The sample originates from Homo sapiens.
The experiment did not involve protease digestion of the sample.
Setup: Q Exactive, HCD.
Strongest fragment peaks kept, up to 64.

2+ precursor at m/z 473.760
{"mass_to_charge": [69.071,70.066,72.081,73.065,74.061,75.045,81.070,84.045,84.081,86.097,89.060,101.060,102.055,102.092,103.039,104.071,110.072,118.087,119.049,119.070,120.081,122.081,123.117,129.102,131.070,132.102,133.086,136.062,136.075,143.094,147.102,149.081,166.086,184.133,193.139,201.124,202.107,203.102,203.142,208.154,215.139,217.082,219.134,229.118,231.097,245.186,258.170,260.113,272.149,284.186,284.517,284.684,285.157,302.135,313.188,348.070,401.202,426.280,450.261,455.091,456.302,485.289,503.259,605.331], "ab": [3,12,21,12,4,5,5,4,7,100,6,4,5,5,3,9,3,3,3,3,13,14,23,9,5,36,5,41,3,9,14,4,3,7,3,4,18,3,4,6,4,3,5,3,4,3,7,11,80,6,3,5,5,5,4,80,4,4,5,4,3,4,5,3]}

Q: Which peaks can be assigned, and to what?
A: y1 +L 132.10, y2 +I 245.19, b2 +TE 231.10, b3 +A 302.14, b4 +V 401.20, a1 74.06, a2 203.10, immonium V 72.08, immonium E-H2O 84.05, immonium L/I 86.10, immonium E 102.06

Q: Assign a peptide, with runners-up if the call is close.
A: TEAVVDSIL (confidence 98%)